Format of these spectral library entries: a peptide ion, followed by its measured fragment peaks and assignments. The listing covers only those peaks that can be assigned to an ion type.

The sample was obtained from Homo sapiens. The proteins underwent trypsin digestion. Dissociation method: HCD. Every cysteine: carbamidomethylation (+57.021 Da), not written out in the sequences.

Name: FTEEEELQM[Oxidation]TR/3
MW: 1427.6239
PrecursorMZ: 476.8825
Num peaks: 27
120.081 42 immonium F
158.093 7 y1-NH3
175.120 34 y1
221.129 18 a2
231.117 17 b2-H2O
249.123 14 b2
259.141 6 y2-NH3
267.129 13 y4-H2O^2
276.168 35 y2
359.204 52 y3-CH4SO
360.151 17 b3-H2O
370.125 16 int EEE-H2O
378.165 6 b3
388.136 17 int EEE
423.203 57 y3
487.264 100 y4-CH4SO
489.197 12 b4-H2O
507.209 7 b4
533.253 10 y4-H2O
534.235 30 y4-NH3
551.261 78 y4
600.347 26 y5-CH4SO
618.238 11 b5-H2O
636.251 7 b5
664.348 14 y5
747.286 10 b6-H2O
765.291 6 b6
Match confidence: secure

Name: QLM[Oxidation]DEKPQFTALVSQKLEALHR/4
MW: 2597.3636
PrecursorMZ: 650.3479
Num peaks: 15
214.154 39 a2
242.148 10 b2
312.179 10 y2
372.160 36 b3-NH3
425.260 24 y3
486.202 12 b4-H2O
496.297 49 y4
541.311 34 y9^2
625.341 77 y5
682.910 10 y12^2
733.435 11 y13^2
738.423 100 y6
866.523 45 y7
919.520 31 y16^2
1081.609 53 y9
Match confidence: secure

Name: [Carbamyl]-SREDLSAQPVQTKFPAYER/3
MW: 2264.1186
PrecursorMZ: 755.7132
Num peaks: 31
169.133 36 int PV-CO
175.119 43 y1
197.128 8 int PV
198.123 16 int QP-CO
200.102 9 int AQ
226.119 14 int QP
230.149 15 int TK
325.186 16 int QPV
357.164 9 b6-H2O^2
392.683 19 b7-H2O^2
531.218 23 b4
635.313 87 y5
644.301 16 b5
668.355 8 y11^2
713.323 21 b6-H2O
731.327 29 b6
750.041 8 precursor-NH3^3
782.383 62 y6
785.346 9 b7-NH3
802.364 35 b7
910.475 37 y7
913.397 38 b8-NH3
930.425 100 b8
1011.526 59 y8
1098.549 9 a10
1109.521 8 b10-NH3
1122.561 18 y9-NH3
1126.545 9 b10
1139.580 50 y9
1335.702 22 y11
1336.695 23 y11 isotope
Match confidence: secure

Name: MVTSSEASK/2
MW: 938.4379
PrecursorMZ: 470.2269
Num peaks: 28
129.103 7 y1-H2O
130.087 3 y1-NH3
147.113 3 y1
171.077 2 int TS-H2O
189.088 2 int TS
199.072 2 int SE-H2O
201.123 2 int VT
203.122 100 a2
216.135 3 y2-H2O
217.082 2 int SE
231.117 17 b2
234.145 10 y2
270.109 3 int SEA-H2O
287.171 2 y3-H2O
288.119 4 int SEA
305.183 15 y3
332.165 1 b3
375.154 3 int SSEA
405.163 2 int TSSE
416.215 2 y4-H2O
434.226 3 y4
521.259 10 y5
590.281 2 y6-H2O
608.291 13 y6
691.327 7 y7-H2O
709.338 88 y7
790.395 6 y8-H2O
808.407 11 y8
Match confidence: secure

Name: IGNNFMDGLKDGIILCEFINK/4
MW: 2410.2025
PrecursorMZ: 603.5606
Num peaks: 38
171.113 8 b2
243.146 6 y2-H2O
244.129 21 y2-NH3
261.156 66 y2
262.086 8 int CE-CO
274.122 11 int LC
277.118 9 int EF
285.156 6 b3
286.140 10 int DGL
290.080 33 int CE
374.240 29 y3
382.171 8 b4-NH3
403.164 9 int LCE
405.694 10 y6^2
414.234 24 int DGLK
433.183 7 int GNNF
437.149 47 int CEF
521.308 42 y4
529.243 11 b5-NH3
546.267 12 b5
550.234 15 int LCEF
631.796 9 b12^2
632.336 7 y5-H2O
650.351 48 y5
660.287 6 b6-NH3
688.338 6 b13^2
688.842 6 b13^2 isotope
792.338 10 b7
793.351 14 y6-NH3
810.380 100 y6
923.465 44 y7
945.405 10 b9-NH3
962.441 10 b9
1090.541 6 b10
1205.563 8 b11
1245.556 6 b12-NH3
1262.583 26 b12
1375.670 25 b13
Match confidence: secure